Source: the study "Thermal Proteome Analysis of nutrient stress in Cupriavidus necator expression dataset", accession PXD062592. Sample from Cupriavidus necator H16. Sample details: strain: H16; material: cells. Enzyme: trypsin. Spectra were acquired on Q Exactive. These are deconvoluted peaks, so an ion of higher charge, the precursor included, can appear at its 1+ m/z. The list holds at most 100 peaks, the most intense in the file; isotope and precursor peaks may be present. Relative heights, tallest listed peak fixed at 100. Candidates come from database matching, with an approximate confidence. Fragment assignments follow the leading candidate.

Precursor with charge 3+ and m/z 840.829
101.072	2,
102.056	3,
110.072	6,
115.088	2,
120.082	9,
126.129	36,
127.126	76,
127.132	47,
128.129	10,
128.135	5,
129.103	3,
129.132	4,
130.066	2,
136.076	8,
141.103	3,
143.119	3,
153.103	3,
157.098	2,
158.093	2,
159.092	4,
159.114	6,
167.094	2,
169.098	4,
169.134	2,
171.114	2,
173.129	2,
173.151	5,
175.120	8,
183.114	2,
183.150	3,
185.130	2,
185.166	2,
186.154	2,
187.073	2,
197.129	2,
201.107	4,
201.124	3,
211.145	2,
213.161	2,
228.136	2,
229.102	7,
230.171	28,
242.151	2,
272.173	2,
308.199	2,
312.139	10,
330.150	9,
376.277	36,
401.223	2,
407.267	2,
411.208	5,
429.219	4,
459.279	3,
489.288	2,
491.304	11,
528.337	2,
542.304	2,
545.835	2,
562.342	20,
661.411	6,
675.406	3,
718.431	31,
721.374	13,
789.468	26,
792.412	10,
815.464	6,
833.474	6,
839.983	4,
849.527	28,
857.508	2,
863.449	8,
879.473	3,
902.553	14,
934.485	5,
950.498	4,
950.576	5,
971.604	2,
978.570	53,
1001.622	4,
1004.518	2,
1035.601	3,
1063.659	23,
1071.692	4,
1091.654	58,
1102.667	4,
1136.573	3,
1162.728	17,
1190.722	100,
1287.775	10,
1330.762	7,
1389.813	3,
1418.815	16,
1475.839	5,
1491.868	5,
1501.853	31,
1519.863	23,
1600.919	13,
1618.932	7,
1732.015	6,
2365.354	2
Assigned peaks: 1190.722 is b6; 127.126 is reporter; 1091.654 is b5; 978.570 is b4; 127.132 is reporter; 126.129 is reporter; 376.277 is y1; 1501.853 is b9-H2O; 718.431 is y5; 849.527 is b3; 230.171 is whole tag; 789.468 is y6; 1519.863 is b9; 1063.659 is a5; 562.342 is y3; 1162.728 is a6; 1418.815 is b8; 902.553 is y7; 1600.919 is b10-H2O; 491.304 is y2; 128.129 is reporter; 1287.775 is b7; 312.139 is int(PMT-H2O); 120.082 is Imm-F; 330.150 is int(PMT); 1618.932 is b10; 1330.762 is y11; 229.102 is int(PM); 661.411 is y4; 1732.015 is b11; 128.135 is reporter; 1491.868 is a9; 950.576 is a4; 1001.622 is y8; 201.107 is int(PM-CO); 1102.667 is y9; 129.132 is reporter; 429.219 is int(VPMT); 129.103 is int(GV-CO); 201.124 is int(TV); 143.119 is int(VA-CO); 102.056 is Imm-E; 185.130 is int(LA); 173.129 is int(TV-CO); 197.129 is int(VP); 169.134 is int(VP-CO); 171.114 is int(VA); 157.098 is int(GV); 187.073 is int(AD); 242.151 is int(LAG); 542.304 is int(PMTVL); 183.114 is int(TV-H2O); 185.166 is int(IV-CO); 228.136 is int(AGV); 213.161 is int(IV); 857.508 is b11-H2O(2+)
Top hit: (tmt)-FK(tmt)DEIVPMTVLAGVADK(tmt) 99%
PTMs: a TMT 6/10/11-plex tag on the N-terminus, a TMT 6/10/11-plex tag on K2 and a TMT 6/10/11-plex tag on K17
Elemental formula: C107[13C]12H197N22[15N]3O31S
Calculated monoisotopic mass: 2519.4642 Da
Share of listed intensity explained: 83%
Bond coverage: 14 of 16
From protein: Acetyl-CoA C-acyltransferase (H16_A1528, Q0KBG1)
Position in protein: 186-202
Taxon: Cupriavidus necator